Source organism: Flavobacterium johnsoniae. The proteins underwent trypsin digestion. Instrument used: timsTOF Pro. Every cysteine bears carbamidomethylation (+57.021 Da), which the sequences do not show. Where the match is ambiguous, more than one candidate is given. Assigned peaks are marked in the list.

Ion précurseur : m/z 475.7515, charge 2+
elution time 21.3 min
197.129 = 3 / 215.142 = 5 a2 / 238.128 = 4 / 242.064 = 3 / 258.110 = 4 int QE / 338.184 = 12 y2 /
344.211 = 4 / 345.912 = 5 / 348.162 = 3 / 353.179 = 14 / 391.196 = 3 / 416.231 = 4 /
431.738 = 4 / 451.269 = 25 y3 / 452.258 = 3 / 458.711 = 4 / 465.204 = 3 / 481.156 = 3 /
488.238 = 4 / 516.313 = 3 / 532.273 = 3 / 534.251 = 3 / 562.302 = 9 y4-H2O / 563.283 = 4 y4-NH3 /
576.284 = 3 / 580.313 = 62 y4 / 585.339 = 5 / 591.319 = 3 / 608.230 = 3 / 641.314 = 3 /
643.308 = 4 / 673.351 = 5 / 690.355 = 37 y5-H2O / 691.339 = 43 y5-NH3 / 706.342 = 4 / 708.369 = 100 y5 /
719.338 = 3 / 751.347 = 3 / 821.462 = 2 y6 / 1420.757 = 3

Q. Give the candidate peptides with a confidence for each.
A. EIQEIYR [99%]

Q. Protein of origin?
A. Acyl-[acyl-carrier-protein]--UDP-N-acetylglucosamine O-acyltransferase (BKM63_17820, A0A1J7CGQ7), residues 207 to 213; number of other genes with the same peptide: 1.

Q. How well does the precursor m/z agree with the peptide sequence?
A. Since the calculated m/z is 475.7507, the error works out to +1.6 ppm.

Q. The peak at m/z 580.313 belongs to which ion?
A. Ion: y4. m/z: 580.313. Corresponds to the last 4 residues (EIYR), charge 1+.